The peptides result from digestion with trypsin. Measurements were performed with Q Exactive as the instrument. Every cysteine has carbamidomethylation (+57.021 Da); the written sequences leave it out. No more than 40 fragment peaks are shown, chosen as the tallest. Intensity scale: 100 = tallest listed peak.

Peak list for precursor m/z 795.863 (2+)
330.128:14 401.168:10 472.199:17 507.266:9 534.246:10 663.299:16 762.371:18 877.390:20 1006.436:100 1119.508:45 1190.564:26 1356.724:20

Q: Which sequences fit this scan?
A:
1. AAEEAIEDVEETER (secure)

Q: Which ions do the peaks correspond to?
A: b4+ (401.168), b5+ (472.199), y4+ (534.246), y5+ (663.299), y6+ (762.371), y7+ (877.390), y8+ (1006.436), y9+ (1119.508), y10+ (1190.564)

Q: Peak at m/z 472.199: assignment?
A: The signal at m/z 472.199 is annotated b5+: the first 5 residues (AAEEA), charge 1+.

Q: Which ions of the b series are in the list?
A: b4 and b5.

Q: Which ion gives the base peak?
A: For m/z 1006.436, the assignment is y8+: the last 8 residues (EDVEETER), charge 1+.